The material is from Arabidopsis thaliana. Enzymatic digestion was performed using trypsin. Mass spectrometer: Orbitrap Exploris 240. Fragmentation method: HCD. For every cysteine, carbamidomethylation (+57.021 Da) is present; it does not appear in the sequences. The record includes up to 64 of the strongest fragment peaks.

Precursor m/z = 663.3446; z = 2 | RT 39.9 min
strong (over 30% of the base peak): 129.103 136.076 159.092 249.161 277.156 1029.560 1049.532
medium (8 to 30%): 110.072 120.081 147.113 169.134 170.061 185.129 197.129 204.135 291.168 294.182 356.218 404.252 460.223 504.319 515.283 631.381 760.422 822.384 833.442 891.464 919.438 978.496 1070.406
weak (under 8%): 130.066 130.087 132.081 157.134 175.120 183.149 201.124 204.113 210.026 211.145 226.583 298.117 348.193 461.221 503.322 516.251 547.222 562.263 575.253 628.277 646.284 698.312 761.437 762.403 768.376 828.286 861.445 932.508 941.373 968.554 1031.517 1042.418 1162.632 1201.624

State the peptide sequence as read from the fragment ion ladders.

Precursor record: m/z 663.3446 | charge 2+ | neutral mass 1324.675 Da.

y-ion ladder, read starting at the C-terminus, from H2O plus a proton (19.018):
y1 147.113: +128.095 = K
y2 204.135: +57.022 = G
y3 291.168: +87.033 = S
y4 404.252: +113.084 = L/I
y5 503.322: +99.070 = V
y(n) 631.381: +128.059 = a gap, perhaps Q, or A + G
y(n) 760.422: +129.041 = E
y(n) 891.464: +131.042 = M
y(n) 978.496: +87.032 = S
y(n) 1049.532: +71.036 = A
Final y -> MH+: 276.15 = a gap, perhaps L/I + Y

Reading the b ions from the N-terminus, with a proton (1.007) as the start:
b2 277.156: +276.149 = a gap, perhaps L/I + Y
b3 348.193: +71.037 = A

The steps fix [276.149 Da]ASME[128.059 Da]VLSGK, where a mass stands for residues that they leave open. L is written for L/I.

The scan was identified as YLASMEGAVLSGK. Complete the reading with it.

YL accounts for the 276.149 gap (calc. 276.147).
GA accounts for the 128.059 gap (calc. 128.059).
Its calculated mass is 1324.670 Da, and the precursor gives 1324.675.

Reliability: near certain
Fragment ions:
y1-18	129.103
y1-17	130.087
imm(Y)	136.076
y1	147.113
int LA-28	157.134
int LA	185.129
int LS	201.124
y2	204.135
a2	249.161
b2	277.156
y3	291.168
b3	348.193
y4	404.252
y5	503.322
y7	631.381
y8	760.422
y9	891.464
y10	978.496
y11-18	1031.517
y11	1049.532